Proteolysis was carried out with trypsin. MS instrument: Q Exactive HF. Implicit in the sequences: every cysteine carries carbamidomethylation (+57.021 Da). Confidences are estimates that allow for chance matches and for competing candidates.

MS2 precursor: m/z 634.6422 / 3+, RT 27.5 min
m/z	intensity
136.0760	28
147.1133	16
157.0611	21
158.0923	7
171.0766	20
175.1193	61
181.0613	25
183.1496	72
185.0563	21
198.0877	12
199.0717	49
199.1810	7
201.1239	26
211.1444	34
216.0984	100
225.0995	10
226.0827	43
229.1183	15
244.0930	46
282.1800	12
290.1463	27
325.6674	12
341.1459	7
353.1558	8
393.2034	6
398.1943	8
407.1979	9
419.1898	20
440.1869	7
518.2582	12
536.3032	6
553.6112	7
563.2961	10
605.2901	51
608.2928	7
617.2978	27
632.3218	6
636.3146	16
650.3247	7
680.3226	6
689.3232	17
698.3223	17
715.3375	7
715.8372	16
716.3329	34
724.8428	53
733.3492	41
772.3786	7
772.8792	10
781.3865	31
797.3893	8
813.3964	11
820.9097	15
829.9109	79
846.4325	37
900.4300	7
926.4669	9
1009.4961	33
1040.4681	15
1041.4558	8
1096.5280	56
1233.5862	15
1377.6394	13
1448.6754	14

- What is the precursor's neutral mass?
  In daltons, 1900.905, from (m/z − 1.00728) × 3.

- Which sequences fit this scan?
  NEPLAGSHSYLQSVEDR
Confidence in the match: 99%

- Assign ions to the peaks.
    136.0760 imm Y
  158.0923 y1-NH3
  175.1193 y1
  183.1496 internal PL-CO
  201.1239 internal VE-CO
  211.1444 internal PL
  216.0984 a2
  225.0995 internal SH
  226.0827 b2-H2O
  229.1183 internal VE
  244.0930 b2
  282.1800 internal PLA
  290.1463 y2
  341.1459 b3
  353.1558 internal AGSH
  419.1898 y3
  518.2582 y4
  553.6112 y15+++
  563.2961 internal PLAGSH
  605.2901 y5
  608.2928 y10-H2O++
  617.2978 y10++
  680.3226 y12-H2O++
  689.3232 y12++
  715.3375 y6-H2O
  715.8372 y13-H2O++
  724.8428 y13++
  733.3492 y6
  772.3786 y14-H2O++
  772.8792 y14-NH3++
  781.3865 y14++
  820.9097 y15-H2O++
  829.9109 y15++
  846.4325 y7
  1009.4961 y8
  1096.5280 y9
  1233.5862 y10
  1377.6394 y12
  1448.6754 y13